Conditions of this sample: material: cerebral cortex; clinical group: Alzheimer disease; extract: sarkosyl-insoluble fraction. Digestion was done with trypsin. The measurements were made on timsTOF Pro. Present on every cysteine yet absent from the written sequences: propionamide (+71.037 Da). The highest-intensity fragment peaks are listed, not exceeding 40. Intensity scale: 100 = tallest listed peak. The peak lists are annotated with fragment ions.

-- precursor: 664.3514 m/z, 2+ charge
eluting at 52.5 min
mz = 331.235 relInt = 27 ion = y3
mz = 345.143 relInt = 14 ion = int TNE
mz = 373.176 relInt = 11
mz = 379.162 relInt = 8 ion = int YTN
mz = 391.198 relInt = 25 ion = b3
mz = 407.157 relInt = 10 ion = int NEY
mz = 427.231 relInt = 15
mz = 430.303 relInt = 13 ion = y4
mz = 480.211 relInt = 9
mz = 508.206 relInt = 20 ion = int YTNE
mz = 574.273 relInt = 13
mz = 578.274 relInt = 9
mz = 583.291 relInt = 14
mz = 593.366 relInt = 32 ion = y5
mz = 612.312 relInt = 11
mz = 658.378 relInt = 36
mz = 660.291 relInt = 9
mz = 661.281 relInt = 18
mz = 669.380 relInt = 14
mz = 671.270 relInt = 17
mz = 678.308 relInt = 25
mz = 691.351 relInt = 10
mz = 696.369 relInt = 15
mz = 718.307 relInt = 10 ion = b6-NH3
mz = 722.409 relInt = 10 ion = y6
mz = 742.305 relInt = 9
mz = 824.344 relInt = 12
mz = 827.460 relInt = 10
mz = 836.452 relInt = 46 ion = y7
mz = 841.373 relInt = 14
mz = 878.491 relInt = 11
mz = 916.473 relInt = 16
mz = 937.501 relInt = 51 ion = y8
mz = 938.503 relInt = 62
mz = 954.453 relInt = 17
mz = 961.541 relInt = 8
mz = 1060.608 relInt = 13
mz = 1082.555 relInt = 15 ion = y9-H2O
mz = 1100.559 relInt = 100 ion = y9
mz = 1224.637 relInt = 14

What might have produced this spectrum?
NLYTNEYVAIK
Chance of being right: 99%

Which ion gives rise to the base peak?
The ion y9 gives the peak at m/z 1100.559; it corresponds to the last 9 residues (YTNEYVAIK), charge 1+.

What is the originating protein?
Casein kinase I isoform gamma-1 (CSNK1G1, Q9HCP0), residues 63 to 73 (shared; other genes: 2).

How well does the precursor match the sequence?
The calculated m/z is 664.3483, so the error is +4.7 ppm.